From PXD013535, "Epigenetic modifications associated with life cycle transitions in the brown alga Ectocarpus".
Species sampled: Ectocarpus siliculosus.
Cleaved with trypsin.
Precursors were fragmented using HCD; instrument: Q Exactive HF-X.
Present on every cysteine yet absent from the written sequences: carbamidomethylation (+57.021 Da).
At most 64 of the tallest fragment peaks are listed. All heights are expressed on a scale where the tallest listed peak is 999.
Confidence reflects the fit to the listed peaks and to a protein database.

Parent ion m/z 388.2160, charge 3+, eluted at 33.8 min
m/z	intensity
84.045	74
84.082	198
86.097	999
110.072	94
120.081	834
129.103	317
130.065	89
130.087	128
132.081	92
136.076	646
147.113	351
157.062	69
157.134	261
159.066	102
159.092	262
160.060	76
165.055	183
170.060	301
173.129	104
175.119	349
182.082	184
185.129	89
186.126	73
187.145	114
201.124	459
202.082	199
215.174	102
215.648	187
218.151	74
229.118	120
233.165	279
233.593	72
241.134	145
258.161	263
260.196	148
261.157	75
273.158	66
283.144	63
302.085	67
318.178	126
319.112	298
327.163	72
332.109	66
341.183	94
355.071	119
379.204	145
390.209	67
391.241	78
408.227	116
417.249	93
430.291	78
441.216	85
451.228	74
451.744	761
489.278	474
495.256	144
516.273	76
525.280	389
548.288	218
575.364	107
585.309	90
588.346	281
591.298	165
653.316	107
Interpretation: IFSGGVGDVRR
Certainty: very high
Explained intensity: 36% | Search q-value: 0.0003 | From protein: Uncharacterized protein (Esi_0163_0073, D7FM50) | Measured neutral mass: 1161.626 Da
Labelled peaks: immonium L/I 86.097; immonium F 120.081; y9++ 451.744; y10++ 525.280; y1 175.119; a2 233.165; int(SGG) 202.082; y3++ 215.648; y8++ 408.227; y5-NH3 585.309; y3 430.291; y10-H2O++ 516.273; b2 261.157; y4++ 273.158